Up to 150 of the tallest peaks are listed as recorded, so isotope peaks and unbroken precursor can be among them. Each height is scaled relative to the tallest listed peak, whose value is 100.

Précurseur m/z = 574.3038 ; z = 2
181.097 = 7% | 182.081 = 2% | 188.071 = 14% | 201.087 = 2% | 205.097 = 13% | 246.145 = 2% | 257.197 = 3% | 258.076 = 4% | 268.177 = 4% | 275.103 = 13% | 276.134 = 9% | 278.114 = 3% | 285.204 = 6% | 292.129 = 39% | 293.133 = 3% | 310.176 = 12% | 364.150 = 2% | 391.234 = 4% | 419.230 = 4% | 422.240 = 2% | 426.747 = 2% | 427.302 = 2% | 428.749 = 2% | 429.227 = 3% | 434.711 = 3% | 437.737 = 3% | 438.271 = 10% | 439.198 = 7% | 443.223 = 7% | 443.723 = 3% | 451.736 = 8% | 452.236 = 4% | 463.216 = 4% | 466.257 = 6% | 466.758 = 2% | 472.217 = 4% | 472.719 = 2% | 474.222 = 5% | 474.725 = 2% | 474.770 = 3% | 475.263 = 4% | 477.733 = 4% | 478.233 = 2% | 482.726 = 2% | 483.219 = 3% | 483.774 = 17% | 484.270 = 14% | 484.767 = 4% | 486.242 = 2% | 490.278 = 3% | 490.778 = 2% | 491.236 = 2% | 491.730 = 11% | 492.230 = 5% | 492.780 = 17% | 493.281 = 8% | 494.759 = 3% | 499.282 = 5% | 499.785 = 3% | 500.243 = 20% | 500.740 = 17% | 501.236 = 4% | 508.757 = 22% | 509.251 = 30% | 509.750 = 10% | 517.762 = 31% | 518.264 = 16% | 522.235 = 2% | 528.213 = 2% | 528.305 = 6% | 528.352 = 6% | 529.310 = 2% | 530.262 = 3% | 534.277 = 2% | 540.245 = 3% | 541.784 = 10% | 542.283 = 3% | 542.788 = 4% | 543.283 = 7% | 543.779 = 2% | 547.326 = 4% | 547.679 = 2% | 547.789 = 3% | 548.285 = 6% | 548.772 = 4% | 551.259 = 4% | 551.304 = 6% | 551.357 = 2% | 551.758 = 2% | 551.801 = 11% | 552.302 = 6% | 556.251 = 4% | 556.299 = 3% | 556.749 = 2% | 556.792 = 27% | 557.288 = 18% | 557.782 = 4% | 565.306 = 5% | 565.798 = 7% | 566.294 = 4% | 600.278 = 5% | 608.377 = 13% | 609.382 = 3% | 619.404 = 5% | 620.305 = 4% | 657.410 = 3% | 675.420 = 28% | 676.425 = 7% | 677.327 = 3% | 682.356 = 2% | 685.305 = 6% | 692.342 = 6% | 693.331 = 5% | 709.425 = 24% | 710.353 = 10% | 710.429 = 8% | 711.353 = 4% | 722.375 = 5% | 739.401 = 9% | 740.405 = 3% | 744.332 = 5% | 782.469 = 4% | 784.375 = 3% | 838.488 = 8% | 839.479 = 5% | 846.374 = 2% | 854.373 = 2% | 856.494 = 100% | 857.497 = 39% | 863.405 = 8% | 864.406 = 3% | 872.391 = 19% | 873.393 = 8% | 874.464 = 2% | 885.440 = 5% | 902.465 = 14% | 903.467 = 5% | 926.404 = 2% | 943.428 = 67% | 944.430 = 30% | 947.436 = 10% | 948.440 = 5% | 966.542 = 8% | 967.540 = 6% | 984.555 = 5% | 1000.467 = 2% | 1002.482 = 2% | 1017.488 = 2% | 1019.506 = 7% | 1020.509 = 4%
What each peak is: y(2)+ at 246.145, b(2)-NH3+ at 268.177, b(2)+ at 285.204, b(7)-NH3++ at 443.223, b(7)-NH3++ iso1 at 443.723, b(7)++ at 451.736, b(7)++ iso1 at 452.236, b(8)-NH3++ at 500.243, b(8)-NH3++ iso1 at 500.740, b(8)++ at 508.757, b(4)+ at 528.305, b(4)+ iso1 at 529.310, y(5)+ at 620.305, y(6)+ at 677.327, b(6)-NH3+ at 722.375, b(6)+ at 739.401, b(6)+ iso1 at 740.405, y(7)-NH3+ at 846.374, y(7)+ at 863.405, y(7)+ iso1 at 864.406, a(7)+ at 874.464, b(7)-NH3+ at 885.440, b(7)+ at 902.465, b(7)+ iso1 at 903.467, y(8)-NH3+ at 1002.482, y(8)+ at 1019.506, y(8)+ iso1 at 1020.509
Putative IDs:
  KRWGPNYNL (very high)
Mods: none | Precursor error: -0.3 ppm | Intensity explained: 15% | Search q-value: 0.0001 | Protein: Outer kinetochore KNL1 complex subunit KNL1 (KNL1, Q8NG31) | Residues: 2247-2255 | Stretches of unproven order: P5-N6
Probably mixed in: YQFTGIKKY [z=2] - y(1)+ at 182.081, b(2)+ at 292.129, y(2)+ at 310.176, y(3)+ at 438.271, b(3)+ at 439.198, b(4)+ at 540.245, y(4)+ at 551.357, y(5)+ at 608.377, y(6)+ at 709.425, b(6)+ at 710.353, y(7)+ at 856.494, b(8)+ at 966.542, y(8)+ at 984.555

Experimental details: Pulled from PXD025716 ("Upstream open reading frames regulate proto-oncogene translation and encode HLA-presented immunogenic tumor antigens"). Sample: Homo sapiens. Sample conditions: material: CD34-enriched hematopoietic progenitor cells from mobilized blood; clinical group: benign (no hematological malignancy); extract: HLA class I peptides (W6/32 immunoaffinity); method: nano-LC-MS/MS, Orbitrap Fusion Lumos, CID, positive. There was no protease digestion in this experiment. Precursor fragmentation: CID.